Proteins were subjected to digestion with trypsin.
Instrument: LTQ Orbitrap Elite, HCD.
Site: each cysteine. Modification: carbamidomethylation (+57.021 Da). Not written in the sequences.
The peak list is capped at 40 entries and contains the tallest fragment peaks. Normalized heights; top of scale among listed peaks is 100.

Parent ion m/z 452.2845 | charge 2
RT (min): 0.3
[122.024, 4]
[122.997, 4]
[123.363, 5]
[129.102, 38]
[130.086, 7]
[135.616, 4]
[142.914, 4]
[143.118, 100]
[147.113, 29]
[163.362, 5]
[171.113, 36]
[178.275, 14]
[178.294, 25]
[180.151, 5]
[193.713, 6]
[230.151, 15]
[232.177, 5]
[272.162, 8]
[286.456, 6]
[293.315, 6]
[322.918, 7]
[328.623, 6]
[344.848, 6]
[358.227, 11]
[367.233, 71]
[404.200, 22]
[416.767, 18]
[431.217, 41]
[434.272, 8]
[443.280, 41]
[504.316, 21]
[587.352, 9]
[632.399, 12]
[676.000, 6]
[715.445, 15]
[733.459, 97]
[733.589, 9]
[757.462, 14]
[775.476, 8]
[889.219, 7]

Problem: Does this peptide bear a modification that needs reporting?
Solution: No, none.

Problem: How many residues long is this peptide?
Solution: Length: 8 residues.

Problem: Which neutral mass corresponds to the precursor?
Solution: Computed: 902.554 Da. Method: (m/z − 1.00728) × 2.

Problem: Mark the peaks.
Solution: 129.102 -> y1-18; 130.086 -> y1-17; 143.118 -> a2; 147.113 -> y1; 171.113 -> b2; 230.151 -> TK internal; 272.162 -> b3; 358.227 -> y6-18^2; 367.233 -> y6^2; 416.767 -> y7^2; 443.280 -> precursor-18^2; 504.316 -> y4; 715.445 -> y6-18; 733.459 -> y6; 757.462 -> b7

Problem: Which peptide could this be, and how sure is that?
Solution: AVTKTQKK, probability 0.98

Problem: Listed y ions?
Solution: y1, y4, y6 and y7.